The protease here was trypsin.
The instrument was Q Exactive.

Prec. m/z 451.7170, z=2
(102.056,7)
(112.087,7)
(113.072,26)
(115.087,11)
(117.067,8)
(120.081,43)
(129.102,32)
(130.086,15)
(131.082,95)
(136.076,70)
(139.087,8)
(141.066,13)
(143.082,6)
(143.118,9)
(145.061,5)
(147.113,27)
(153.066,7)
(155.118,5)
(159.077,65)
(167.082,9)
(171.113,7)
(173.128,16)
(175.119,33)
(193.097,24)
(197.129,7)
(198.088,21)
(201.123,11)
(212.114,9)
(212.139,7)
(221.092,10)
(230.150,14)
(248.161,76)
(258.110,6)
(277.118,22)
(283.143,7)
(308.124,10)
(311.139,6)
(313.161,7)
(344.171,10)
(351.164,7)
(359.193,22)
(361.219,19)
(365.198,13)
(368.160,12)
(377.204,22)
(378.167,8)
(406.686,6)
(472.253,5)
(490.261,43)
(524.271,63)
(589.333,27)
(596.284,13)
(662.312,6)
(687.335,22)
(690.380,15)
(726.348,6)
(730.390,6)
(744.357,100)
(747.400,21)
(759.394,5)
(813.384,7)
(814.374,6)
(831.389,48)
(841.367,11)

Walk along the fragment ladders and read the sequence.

For the precursor at m/z 451.7170 in charge state 2+, the neutral mass is 901.419 Da.

y series, read from the C-terminus, beginning at water plus a proton (19.018):
y1 147.113: +128.095 = K
y2 248.161: +101.048 = T
y3 377.204: +129.043 = E
y4 524.271: +147.067 = F
y5 687.335: +163.064 = Y
y6 744.357: +57.022 = G
y7 831.389: +87.032 = S
From the final y ion to the full peptide (MH+): 71.04 = A

It matches ASGYFETK, which is 901.418 Da by calculation.

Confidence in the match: confident
Ion assignments: 744.357 y6+, 131.082 a2+, 248.161 y2+, 136.076 Y immonium, 159.077 b2+, 524.271 y4+, 831.389 y7+, 120.081 F immonium, 129.102 y1-H2O+, 147.113 y1+, 193.097 internal GY-CO, 277.118 internal FE, 377.204 y3+, 359.193 y3-H2O+, 687.335 y5+, 198.088 b3-H2O+, 130.086 y1-NH3+, 230.150 y2-H2O+, 141.066 b2-H2O+, 368.160 internal GYF, 344.171 y5++, 308.124 internal SGY, 221.092 internal GY, 378.167 internal FET, 117.067 internal SG-CO, 283.143 internal YF-CO, 102.056 E immonium, 813.384 y7-H2O+, 726.348 y6-H2O+, 311.139 internal YF, 145.061 internal SG